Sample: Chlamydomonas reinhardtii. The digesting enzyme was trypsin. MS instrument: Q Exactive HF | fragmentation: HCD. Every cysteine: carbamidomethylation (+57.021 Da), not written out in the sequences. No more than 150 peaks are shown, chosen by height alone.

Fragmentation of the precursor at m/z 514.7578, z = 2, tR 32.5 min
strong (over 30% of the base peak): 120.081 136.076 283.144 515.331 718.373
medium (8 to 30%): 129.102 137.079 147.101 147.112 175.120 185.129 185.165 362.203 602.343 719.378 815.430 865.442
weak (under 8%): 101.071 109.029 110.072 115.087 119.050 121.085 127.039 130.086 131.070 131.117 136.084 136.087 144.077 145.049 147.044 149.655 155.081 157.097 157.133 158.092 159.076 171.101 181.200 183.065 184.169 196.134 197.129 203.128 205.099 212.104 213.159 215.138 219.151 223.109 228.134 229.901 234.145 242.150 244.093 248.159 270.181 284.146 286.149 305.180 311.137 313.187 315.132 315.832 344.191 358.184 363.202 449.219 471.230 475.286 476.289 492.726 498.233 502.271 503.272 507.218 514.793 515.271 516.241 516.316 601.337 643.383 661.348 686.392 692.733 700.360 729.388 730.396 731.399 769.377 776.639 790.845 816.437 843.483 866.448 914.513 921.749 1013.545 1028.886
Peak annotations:
147.112 → y(1)
248.159 → y(2)
305.180 → y(3)
362.203 → y(4)
475.286 → y(5)
661.348 → y(7)
718.373 → y(8)
865.442 → y(9)
311.137 → b(2)
129.102 → y(1)-H2O
130.086 → y(1)-NH3
344.191 → y(4)-H2O
700.360 → y(8)-H2O
283.144 → a(2)
159.076 → internal GT
228.134 → internal LGG
244.093 → internal GGE
120.081 → immonium F
136.076 → immonium Y
121.085 → immonium F M+1
137.079 → immonium Y M+1
284.146 → a(2) M+1
476.289 → y(5) M+1
719.378 → y(8) M+1
866.448 → y(9) M+1
Best candidate: YFGGELGGTK (0.99)
Chemical formula: C47H69N11O15
Monoisotopic mass: 1027.4975 Da
From protein: Calx-beta domain-containing protein (CHLRE_11g479600v5, A0A2K3D8M1)
Position in protein: 758-767
Observed mass: 1027.501 Da